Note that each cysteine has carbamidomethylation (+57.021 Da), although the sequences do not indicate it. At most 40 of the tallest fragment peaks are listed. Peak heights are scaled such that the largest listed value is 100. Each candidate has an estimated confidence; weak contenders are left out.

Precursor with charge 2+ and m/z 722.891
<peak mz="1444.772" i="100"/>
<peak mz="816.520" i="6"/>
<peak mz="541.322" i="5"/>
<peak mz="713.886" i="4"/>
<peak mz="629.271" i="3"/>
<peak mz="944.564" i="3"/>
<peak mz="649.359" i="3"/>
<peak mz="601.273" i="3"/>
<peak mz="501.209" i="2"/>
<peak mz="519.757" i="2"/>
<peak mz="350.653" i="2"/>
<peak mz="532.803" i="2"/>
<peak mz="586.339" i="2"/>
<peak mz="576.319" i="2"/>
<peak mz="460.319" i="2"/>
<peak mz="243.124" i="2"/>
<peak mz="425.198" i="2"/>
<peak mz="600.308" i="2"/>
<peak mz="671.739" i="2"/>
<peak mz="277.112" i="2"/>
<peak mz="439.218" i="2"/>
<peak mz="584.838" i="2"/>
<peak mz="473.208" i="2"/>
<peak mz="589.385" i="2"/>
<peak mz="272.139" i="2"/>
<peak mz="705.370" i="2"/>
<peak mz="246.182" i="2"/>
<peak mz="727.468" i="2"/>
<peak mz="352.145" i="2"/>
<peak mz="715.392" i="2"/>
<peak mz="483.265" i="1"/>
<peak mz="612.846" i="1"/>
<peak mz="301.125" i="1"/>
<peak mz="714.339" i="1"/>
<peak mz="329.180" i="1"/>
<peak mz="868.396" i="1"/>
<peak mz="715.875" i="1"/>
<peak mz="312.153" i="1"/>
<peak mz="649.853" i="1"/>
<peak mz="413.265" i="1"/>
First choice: FESHQASVVLTVK, 99%
Formula: C65H105N17O20
Calculated mass: 1443.7722 Da
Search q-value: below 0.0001
From protein: Suppressor of yeast profilin deletion (SYP1, P25623)
Neutral mass: 1443.767 Da
Order not fixed by the main ion series: S7-V9, L10-T11, V12-K13
Fragment ions: y2 +VK at 246.182, y4 +LT at 460.319, y8 at 816.520, y10++ +HQ at 541.322, y11++ +S at 584.838, y12++ +E at 649.359, b4 at 501.209, b5 +Q at 629.271, b6++ +A at 350.653, b11++ at 600.308, y7-H2O at 727.468, y10-NH3++ at 532.803, y11-NH3++ at 576.319, b8-H2O at 868.396, a5 at 601.273, p-H2O++ at 713.886, p at 1444.772

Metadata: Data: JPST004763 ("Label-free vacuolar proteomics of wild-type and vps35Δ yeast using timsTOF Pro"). Sample species: Saccharomyces cerevisiae. Vacuoles were isolated from wild-type and vps35 deletion Saccharomyces cerevisiae grown to stationary phase and analysed by label-free proteomics. The aim was to identify retromer cargoes that accumulate in vacuoles when the retromer subunit Vps35 is missing. Experimental condition: strain: BY4741; material: isolated vacuoles; genotype: vps35 deletion; time: stationary phase. Cleaved with trypsin. Instrument used: timsTOF Pro.